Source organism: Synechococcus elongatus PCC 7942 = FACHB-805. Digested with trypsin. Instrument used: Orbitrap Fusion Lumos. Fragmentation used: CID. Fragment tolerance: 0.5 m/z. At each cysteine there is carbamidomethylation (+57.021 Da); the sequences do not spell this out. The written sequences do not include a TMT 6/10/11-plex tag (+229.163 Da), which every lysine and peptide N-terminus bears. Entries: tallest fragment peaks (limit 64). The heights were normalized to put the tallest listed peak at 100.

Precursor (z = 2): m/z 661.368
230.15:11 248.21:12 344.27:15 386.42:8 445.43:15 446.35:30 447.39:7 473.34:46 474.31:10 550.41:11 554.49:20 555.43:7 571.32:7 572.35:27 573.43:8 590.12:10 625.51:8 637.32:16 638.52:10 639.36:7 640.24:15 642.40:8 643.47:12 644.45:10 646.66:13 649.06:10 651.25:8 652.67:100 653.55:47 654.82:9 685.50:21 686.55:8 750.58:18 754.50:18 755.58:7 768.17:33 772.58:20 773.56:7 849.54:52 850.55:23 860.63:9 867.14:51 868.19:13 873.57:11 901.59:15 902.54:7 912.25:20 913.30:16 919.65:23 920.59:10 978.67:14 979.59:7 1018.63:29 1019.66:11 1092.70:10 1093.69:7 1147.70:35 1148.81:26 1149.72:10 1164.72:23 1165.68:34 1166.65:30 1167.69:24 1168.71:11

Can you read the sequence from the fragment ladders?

Neutral precursor mass: 1320.721 Da, from m/z 661.368 at charge 2+.

The y series goes from the C-terminus, and its starting value is water plus a proton (19.018):
y? 550.41: +531.39 = a gap, not read here
y? 637.32: +86.91 = S
y? 750.58: +113.26 = L/I
y? 849.54: +98.96 = V
y? 978.67: +129.13 = E
Last y ion to whole peptide (MH+): 343.06 = N with the terminal +229.16

For the b series, read from the N-terminus and start from a proton (1.007):
b1 344.27: +343.26 = N with the terminal +229.16
b2 473.34: +129.07 = E
b3 572.35: +99.01 = V
b4 685.50: +113.15 = L/I
b5 772.58: +87.08 = S
b6 919.65: +147.07 = F
b7 1018.63: +98.98 = V
b8 1147.70: +129.07 = E
From the last b ion to the whole peptide (MH+, less water): 156.02 = R

The peptide that matches is NEVLSFVER, with a calculated mass of 1320.724 Da. The ladders do not distinguish L from I.

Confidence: almost certain, 99%
Peaks accounted for:
b(1)	344.27
a(2)	445.43
b(2)	473.34
b(2) iso1	474.31
y(4)	550.41
b(3)-H2O	554.49
b(3)	572.35
b(3) iso1	573.43
y(5)	637.32
p-H2O++	652.67
b(4)	685.50
b(4) iso1	686.55
y(6)	750.58
b(5)-H2O	754.50
b(5)	772.58
b(5) iso1	773.56
y(7)	849.54
y(7) iso1	850.55
b(6)-H2O	901.59
b(6)	919.65
b(6) iso1	920.59
y(8)	978.67
y(8) iso1	979.59
b(7)	1018.63
b(7) iso1	1019.66
b(8)	1147.70
b(8) iso1	1148.81